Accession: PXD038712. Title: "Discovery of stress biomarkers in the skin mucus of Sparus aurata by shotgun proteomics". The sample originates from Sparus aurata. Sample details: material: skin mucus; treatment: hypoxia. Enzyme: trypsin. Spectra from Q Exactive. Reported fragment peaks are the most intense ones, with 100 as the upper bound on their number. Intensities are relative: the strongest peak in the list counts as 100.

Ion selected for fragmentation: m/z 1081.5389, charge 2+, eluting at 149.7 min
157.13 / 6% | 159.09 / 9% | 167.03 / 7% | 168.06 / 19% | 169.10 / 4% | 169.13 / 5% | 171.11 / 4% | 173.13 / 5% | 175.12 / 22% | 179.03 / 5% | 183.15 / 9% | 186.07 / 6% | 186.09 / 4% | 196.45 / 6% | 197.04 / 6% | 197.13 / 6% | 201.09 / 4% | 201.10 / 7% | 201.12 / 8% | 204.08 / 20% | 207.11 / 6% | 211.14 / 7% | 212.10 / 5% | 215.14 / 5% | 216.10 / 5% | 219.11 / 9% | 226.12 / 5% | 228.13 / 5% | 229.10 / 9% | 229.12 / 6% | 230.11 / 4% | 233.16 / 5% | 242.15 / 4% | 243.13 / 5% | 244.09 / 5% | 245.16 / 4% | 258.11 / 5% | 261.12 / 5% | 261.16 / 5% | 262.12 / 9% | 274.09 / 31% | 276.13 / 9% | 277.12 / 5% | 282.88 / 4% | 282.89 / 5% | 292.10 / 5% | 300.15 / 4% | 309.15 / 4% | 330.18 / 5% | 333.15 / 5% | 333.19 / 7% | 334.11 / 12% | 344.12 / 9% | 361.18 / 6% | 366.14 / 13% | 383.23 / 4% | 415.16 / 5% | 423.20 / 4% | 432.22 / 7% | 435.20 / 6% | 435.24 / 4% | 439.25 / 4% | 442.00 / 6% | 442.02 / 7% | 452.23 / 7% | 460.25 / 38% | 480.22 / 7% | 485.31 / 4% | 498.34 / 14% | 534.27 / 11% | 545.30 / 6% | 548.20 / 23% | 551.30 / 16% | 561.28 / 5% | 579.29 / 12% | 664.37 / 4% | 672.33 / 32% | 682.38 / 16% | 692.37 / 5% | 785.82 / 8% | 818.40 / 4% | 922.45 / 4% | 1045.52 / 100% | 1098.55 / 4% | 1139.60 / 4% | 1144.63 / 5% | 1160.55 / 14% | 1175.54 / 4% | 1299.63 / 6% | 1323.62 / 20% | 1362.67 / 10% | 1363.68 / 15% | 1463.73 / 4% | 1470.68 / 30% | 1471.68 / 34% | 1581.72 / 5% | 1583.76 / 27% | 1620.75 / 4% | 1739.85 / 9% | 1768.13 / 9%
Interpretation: AFGFGVIFYDPYLPDGVER (confidence 90%)
Calculated monoisotopic mass: 2161.0520 Da | Precursor error: +5.2 ppm | Share of listed intensity explained: 43% | Source protein: C-terminal binding protein 1 (ctbp1, A0A671VHQ3) | Residues: 237-255 | Species: Sparus aurata | Neutral mass: 2161.063 Da | Order taken from the database: A1-F2, P11-L13, P14-D15, G16-E18
Marked peaks:
175.12,y1
219.11,b2
262.12,int GFG
276.13,b3
361.18,int GFGV
423.20,b4
452.23,a5
460.25,y4
480.22,b5
551.30,a6
561.28,b6-H2O
579.29,b6
664.37,a7
672.33,y6
692.37,b7
1045.52,y9
1160.55,y10
1323.62,y11
1470.68,y12
1471.68,y12 iso1
1583.76,y13
1739.85,y15